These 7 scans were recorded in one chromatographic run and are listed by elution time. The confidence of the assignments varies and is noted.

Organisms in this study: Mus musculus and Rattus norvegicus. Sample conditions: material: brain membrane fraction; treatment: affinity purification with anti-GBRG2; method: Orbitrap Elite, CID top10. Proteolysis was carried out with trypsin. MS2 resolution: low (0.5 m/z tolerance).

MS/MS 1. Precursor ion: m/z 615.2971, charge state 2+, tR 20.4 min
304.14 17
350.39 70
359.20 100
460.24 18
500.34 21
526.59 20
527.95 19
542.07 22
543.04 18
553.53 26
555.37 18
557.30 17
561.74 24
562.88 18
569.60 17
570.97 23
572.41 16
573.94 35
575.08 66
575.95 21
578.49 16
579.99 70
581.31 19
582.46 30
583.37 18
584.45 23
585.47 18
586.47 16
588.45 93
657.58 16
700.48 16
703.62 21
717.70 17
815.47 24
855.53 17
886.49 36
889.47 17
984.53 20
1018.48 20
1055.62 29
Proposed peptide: no reliable match

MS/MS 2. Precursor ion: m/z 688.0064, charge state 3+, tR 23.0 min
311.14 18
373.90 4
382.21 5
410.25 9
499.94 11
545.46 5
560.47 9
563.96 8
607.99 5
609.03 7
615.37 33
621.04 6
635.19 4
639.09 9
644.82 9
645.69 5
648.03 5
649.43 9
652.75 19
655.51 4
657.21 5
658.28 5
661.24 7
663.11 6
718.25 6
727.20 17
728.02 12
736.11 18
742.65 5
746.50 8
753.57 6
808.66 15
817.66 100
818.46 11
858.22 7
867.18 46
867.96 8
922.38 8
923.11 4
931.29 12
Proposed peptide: EAQVYQSEKHDADRGLSK at M+1
Estimated confidence: very strong
Taxon: Mus musculus
Labelled peaks: 817.66 y14++, 867.18 y15++, 615.37 y16-H2O+++ or y16-NH3+++, 736.11 y13++, 311.14 b3-H2O+, 808.66 y14-H2O++, 931.29 y16++, 499.94 y9++, 644.82 y17+++, 560.47 y5+, 410.25 b4-H2O+, 649.43 b11-H2O++, 746.50 y7+, 563.96 y10++, 373.90 y7++

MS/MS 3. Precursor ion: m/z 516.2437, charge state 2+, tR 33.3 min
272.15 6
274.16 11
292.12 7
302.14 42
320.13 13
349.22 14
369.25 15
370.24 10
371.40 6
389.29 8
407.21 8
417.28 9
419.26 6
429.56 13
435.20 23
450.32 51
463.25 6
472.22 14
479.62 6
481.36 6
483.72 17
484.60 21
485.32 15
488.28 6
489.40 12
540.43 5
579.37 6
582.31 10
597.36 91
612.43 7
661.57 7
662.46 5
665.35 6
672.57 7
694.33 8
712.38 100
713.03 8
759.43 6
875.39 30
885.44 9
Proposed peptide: K(fo)YDFTSSR
Estimated confidence: moderate
Other candidates: (fo)-KYDFTSSR (very weak)
The site of the modification is ambiguous.
Labelled peaks (first sequence): 712.38 y6+, 597.36 y5+, 450.32 y4+, 302.14 b2-H2O+, 875.39 y7+, 435.20 b3+, 349.22 y3+, 320.13 b2+, 582.31 b4+, 417.28 b3-H2O+, 407.21 a3+, 694.33 y6-H2O+, 292.12 a2+, 665.35 b5-H2O+, 579.37 y5-H2O+

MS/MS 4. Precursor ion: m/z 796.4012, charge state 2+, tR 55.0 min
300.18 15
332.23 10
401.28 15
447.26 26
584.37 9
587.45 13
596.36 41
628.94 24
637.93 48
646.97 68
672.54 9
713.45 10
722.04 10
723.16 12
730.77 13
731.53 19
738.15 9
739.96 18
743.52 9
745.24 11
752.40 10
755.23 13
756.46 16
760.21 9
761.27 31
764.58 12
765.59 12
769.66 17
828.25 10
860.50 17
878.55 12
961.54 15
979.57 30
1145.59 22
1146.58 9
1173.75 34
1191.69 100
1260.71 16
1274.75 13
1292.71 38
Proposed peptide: IWTPDTFFHN(deam)GKK
Estimated confidence: very strong
Precursor error: +3.0 ppm
Labelled peaks: 1191.69 y10+, 646.97 y11++, 637.93 y11-H2O++, 596.36 y10++, 1292.71 y11+, 979.57 y8+, 447.26 y4+, 1145.59 b9+, 731.53 y6+, 739.96 y12++, 860.50 y7-H2O+, 1260.71 b10+, 300.18 b2+, 961.54 y8-H2O+, 401.28 b3+, 1274.75 y11-H2O+, 587.45 y10-H2O++, 878.55 y7+, 332.23 y3+, 713.45 y6-H2O+, 1146.58 b9+ 13C, 584.37 y5+

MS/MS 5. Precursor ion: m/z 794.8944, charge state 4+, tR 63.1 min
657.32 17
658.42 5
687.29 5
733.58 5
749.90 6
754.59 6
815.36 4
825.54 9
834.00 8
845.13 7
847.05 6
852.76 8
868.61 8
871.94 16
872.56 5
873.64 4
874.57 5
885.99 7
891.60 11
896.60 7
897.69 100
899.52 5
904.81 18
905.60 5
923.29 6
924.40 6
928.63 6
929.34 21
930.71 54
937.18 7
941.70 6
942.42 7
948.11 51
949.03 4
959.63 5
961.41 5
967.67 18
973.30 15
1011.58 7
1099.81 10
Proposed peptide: SGNQVSEYISNTFLDKQHEVEIPSPTQK at M+1
Estimated confidence: strong
Labelled peaks: 897.69 y23+++, 930.71 y24+++, 657.32 y6+, 973.30 y25+++, 1099.81 y19++, 825.54 y21+++, 899.52 y8+, 658.42 y6+ 13C

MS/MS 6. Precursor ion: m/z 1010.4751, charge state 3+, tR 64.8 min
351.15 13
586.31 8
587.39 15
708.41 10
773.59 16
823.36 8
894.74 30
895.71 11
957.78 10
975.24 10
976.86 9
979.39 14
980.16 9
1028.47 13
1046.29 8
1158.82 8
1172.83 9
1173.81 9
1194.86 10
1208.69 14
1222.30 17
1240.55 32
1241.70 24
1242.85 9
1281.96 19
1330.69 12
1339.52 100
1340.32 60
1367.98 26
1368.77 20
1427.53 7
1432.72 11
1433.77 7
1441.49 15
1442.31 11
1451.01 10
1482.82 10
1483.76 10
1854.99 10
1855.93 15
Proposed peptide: VGWSRPGC(cam)QPDLELGSDDRAFAFDGFK at M+2
Estimated confidence: strong
Taxon: Mus musculus
Labelled peaks: 1339.52 b24++, 1240.55 b11+, 894.74 y16++, 1367.98 b25++, 1241.70 b11+ 13C, 1281.96 b23++, 773.59 y14++, 1441.49 b26++, 587.39 y10++, 351.15 y3+, 1028.47 b9+, 1432.72 y13+, 1483.76 b13+ 13C, 1854.99 b17+, 957.78 y25+++, 1482.82 b13+, 1172.83 b21++, 586.31 b5+, 1433.77 y13+ 13C

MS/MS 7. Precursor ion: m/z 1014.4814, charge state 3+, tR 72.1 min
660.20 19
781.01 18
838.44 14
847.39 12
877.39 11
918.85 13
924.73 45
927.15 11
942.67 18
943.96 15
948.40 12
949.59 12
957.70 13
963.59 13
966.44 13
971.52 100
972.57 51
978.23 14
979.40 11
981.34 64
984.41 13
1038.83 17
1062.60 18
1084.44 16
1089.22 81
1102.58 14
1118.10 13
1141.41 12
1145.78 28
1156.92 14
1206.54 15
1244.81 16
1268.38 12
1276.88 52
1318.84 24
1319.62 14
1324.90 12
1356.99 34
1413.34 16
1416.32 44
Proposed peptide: TN(deam)LC(cam)DM(ox)ITDLGDDELPHIPSGIINQSR
Estimated confidence: weak
Other candidates: TNLC(cam)DM(ox)ITDLGDDELPHIPSGIINQSR at M+1 (very weak)
The extra dalton could be deamidation or an isotope peak.
Labelled peaks (first sequence): 971.52 y9+, 1089.22 y20++, 981.34 y18++, 1276.88 y23++, 972.57 y9+ 13C, 924.73 y17++, 1356.99 y24++, 1145.78 y21++, 1318.84 y12+, 781.01 y14++, 942.67 y25+++, 1038.83 y19++, 1413.34 y25++, 1084.44 b19++ or y10+, 838.44 y15++, 1156.92 b21++, 966.44 b8+, 847.39 b7-H2O+, 948.40 b8-H2O+